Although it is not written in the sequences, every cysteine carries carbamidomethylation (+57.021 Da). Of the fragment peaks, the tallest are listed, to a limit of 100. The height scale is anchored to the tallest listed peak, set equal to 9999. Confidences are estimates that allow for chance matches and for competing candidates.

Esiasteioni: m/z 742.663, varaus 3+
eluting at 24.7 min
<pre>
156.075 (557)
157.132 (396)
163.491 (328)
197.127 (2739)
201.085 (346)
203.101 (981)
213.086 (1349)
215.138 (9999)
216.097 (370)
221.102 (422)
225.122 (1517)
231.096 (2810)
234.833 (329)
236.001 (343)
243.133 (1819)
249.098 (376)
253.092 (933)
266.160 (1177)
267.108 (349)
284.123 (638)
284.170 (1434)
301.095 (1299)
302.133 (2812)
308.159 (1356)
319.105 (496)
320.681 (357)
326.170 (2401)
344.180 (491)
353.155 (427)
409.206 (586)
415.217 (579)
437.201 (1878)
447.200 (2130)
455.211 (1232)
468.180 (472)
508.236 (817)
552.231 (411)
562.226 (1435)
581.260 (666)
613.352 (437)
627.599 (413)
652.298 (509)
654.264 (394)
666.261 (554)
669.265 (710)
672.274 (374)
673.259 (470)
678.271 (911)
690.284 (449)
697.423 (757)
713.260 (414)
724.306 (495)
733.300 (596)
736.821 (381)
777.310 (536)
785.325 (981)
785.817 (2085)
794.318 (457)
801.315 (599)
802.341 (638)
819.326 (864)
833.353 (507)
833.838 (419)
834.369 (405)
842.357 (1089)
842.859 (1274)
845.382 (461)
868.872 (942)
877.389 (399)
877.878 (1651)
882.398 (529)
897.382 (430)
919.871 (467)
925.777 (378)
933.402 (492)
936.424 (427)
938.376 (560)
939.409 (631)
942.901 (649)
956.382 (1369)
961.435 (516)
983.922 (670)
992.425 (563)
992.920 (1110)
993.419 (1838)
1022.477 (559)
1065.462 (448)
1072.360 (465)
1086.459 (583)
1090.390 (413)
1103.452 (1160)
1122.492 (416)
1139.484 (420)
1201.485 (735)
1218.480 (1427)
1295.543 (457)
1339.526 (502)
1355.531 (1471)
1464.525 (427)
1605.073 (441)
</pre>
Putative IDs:
* ELTEALSQH[+15.9949]DFHEQNM[+15.9949]HK - 70%
Precursor neutral mass: 2224.967 Da
Fragment matches: a2 (215.14), b2-H2O (225.12), b2 (243.13), y2-H2O (266.16), int. TEA-H2O (284.12), y2 (284.17), int. TEA (302.13), b3-H2O (326.17), b3 (344.18), int. LTEA (415.22), b4-H2O (455.21), y10-NH3++ (669.27), y11-NH3++ (733.30), y12++ (785.33), y6 (802.34), y13-NH3++ (833.35), y14-CH4SO++ (845.38), y14-NH3++ (868.87), y14++ (877.39), y15-NH3++ (933.40), y7 (939.41), y16-NH3++ (983.92), y16++ (992.43), y16++ isotope (992.92), y16++ 2nd isotope (993.42), y8-CH4SO (1022.48), y8 (1086.46), b10-H2O (1122.49), y9 (1201.49)

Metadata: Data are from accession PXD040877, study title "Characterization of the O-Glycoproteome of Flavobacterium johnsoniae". The biological source of the sample is Flavobacterium johnsoniae UW101. Sample details: strain: UW101; material: soluble fraction; extract: SDS-PAGE gel bands, trypsin digest. Cleaved with trypsin. The mass spectrometer was Orbitrap Fusion Lumos.